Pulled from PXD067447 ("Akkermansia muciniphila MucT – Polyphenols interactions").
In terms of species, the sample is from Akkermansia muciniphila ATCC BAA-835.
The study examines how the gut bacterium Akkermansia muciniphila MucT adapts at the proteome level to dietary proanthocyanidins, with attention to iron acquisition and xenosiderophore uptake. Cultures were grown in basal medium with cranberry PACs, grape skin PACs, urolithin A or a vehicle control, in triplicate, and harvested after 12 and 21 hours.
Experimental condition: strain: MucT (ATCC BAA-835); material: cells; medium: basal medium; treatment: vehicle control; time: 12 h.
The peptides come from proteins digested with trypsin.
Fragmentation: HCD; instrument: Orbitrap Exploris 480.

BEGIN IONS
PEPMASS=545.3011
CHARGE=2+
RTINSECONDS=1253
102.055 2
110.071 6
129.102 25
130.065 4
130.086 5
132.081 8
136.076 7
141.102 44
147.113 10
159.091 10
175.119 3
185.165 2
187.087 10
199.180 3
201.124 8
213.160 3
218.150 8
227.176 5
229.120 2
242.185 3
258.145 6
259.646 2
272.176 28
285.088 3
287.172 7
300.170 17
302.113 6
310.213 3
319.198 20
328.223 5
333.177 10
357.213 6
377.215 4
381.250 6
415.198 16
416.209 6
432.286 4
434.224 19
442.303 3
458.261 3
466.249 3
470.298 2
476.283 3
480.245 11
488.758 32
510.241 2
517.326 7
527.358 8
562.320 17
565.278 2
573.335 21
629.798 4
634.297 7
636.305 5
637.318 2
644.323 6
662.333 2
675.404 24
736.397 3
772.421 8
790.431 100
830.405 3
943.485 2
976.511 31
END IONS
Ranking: {"LWDIKTGEK": 0.99}
Bonds covered: 7 of 8; Source protein: Phosphoribosylaminoimidazole-succinocarboxamide synthase (purC, B2UP00); Protein positions: 200-208; Protein's organism: Akkermansia muciniphila; Neutral mass: 1088.588 Da; Order not fixed by the main ion series: G7-E8
Explained peaks: 102.055 (immonium E), 129.102 (y(1)-H2O), 130.086 (y(1)-NH3), 147.113 (y(1)), 159.091 (immonium W), 201.124 (internal DI-CO), 229.120 (internal DI), 242.185 (internal IK), 258.145 (y(2)-H2O), 272.176 (a(2)), 287.172 (internal KTG), 300.170 (b(2)), 302.113 (internal WD), 333.177 (y(3)), 357.213 (internal DIK), 415.198 (b(3)), 434.224 (y(4)), 458.261 (internal DIKT), 480.245 (y(8)-NH3++), 488.758 (y(8)++), 562.320 (y(5)), 675.404 (y(6)), 772.421 (y(7)-H2O), 790.431 (y(7)), 943.485 (b(8)), 976.511 (y(8))